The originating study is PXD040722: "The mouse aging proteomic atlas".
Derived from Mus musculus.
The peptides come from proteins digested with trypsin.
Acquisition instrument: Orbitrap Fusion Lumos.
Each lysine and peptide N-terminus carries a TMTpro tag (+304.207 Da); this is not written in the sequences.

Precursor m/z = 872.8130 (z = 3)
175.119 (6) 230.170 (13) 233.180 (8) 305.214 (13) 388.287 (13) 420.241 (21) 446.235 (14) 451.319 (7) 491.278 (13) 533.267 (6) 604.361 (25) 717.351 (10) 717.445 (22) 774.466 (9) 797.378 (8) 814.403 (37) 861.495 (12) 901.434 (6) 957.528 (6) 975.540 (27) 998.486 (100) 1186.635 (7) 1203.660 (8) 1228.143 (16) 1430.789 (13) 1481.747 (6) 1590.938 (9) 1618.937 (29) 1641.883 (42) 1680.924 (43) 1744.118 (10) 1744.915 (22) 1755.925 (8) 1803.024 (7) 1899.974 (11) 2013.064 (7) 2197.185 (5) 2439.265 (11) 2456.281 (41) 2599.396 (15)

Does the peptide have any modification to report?
None to report.

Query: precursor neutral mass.
Neutral mass = 3 × (m/z − 1.00728) = 2615.417 Da.

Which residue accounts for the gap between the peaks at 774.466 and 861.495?
They sit 87.029 apart, and that matches serine (S) (residue mass 87.032).

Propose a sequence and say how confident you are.
DALLGSNPNKPSPPSSPSSR
ID confidence: high, 99%

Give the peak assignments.
y1 175.119
y4 446.235
y5 533.267
y7 717.351
y8 814.403
y9 901.434
y10 998.486
y11 1430.789
y13 1641.883
y14 1755.925
y16 1899.974
y17 2013.064
y19 2197.185
b1 420.241
b2 491.278
b3 604.361
b4 717.445
b5 774.466
b6 861.495
b7 975.540
b9 1186.635
b10 1618.937
b12 1803.024
y8-17 797.378
b7-18 957.528
a10 1590.938
tag ion 305.214

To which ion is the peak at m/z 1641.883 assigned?
What appears at m/z 1641.883 is y13, namely the last 13 residues (PNKPSPPSSPSSR), charge 1+.

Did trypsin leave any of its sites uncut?
Count: 0.